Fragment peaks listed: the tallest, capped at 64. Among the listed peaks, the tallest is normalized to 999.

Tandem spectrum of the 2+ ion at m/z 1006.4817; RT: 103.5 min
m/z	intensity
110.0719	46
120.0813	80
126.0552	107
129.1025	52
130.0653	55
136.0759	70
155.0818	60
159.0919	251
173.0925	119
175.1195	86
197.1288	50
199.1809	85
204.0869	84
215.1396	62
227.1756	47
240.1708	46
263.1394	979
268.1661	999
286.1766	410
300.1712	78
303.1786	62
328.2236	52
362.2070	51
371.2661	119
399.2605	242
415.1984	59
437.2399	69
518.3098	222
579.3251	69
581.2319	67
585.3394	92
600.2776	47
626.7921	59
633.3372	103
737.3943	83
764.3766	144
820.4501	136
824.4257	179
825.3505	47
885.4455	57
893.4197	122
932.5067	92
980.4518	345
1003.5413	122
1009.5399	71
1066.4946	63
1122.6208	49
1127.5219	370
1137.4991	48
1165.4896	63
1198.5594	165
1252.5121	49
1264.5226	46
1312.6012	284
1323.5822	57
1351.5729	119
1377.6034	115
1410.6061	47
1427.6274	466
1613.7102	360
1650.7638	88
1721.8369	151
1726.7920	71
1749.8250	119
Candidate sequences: {"ATILWDNAFSEMDRVPF": "99%"}
Modified residues: none | Intensity explained: 75% | Bond coverage: 14 of 16 | Protein's organism: Homo sapiens | Precursor neutral mass: 2010.949 Da
Peak identities:
imm(F): 120.0813
b2-H2O: 155.0818
imm(W): 159.0919
b2: 173.0925
internal-VP: 197.1288
internal-IL-CO: 199.1809
internal-TI: 215.1396
internal-IL: 227.1756
y2: 263.1394
b3-H2O: 268.1661
b3: 286.1766
internal-LW: 300.1712
internal-TIL: 328.2236
y3: 362.2070
a4: 371.2661
b4: 399.2605
internal-LWD: 415.1984
y4: 518.3098
b5: 585.3394
y5: 633.3372
y6: 764.3766
b8: 885.4455
y7: 893.4197
y8: 980.4518
y9: 1127.5219
y10: 1198.5594
y11: 1312.6012
y12-NH3: 1410.6061
y12: 1427.6274
y13: 1613.7102
b14: 1650.7638
a15: 1721.8369
y14: 1726.7920
b15: 1749.8250

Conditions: The sample derives from Homo sapiens. Recorded for this sample: material: kidney tissue; method: LC-MS/MS, Q Exactive HF. The peptide ions were fragmented by HCD.